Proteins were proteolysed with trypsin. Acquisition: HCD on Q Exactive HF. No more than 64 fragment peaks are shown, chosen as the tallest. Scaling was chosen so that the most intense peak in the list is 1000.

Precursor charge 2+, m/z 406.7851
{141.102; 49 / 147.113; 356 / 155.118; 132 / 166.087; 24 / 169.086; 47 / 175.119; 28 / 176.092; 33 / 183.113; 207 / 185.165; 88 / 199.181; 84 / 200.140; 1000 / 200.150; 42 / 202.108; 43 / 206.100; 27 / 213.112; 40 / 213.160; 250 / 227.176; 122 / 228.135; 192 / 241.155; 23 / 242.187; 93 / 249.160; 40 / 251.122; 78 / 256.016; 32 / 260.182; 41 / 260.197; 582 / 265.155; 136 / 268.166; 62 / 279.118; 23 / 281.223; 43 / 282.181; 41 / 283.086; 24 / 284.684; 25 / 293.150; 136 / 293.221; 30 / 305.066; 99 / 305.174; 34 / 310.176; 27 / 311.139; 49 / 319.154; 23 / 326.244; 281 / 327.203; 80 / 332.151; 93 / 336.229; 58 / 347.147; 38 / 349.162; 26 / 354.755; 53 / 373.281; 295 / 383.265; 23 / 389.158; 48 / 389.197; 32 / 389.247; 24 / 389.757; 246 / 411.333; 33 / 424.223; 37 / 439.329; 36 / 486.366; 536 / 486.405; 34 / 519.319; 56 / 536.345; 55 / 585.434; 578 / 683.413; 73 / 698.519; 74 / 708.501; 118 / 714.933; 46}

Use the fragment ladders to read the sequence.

Precursor m/z 406.7851, charge 2+, neutral mass 811.556 Da.

Take water plus a proton (19.018) as the start and read the y series from the C-terminus:
y1 147.113: +128.095 = K
y2 260.197: +113.084 = L/I
y3 373.281: +113.084 = L/I
y4 486.366: +113.085 = L/I
y5 585.434: +99.068 = V
y6 698.519: +113.085 = L/I
Remainder from the last y ion to MH+: 114.04 = N

b fragments, read from the N-terminus, starting with one proton (1.007):
b2 228.135: +227.128 = perhaps A + R, or L/I + N, or Q + V (order unknown)
b3 327.203: +99.068 = V

Peptide matched to the spectrum: NLVLILK, computed mass 811.553 Da. Note that the steps do not separate L from I.

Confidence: near certain, 99%
Peak annotations: {"147.11": "y1", "260.20": "y2", "373.28": "y3", "486.37": "y4", "585.43": "y5", "293.22": "y5²⁺", "698.52": "y6", "228.14": "b2", "327.20": "b3", "242.19": "y2-H2O", "310.18": "b3-NH3", "536.35": "b5-NH3", "200.14": "a2", "185.17": "int(LV-CO)", "199.18": "int(LI-CO)", "213.16": "int(LV)", "227.18": "int(LI)", "326.24": "int(LVL)", "439.33": "int(LVLI)"}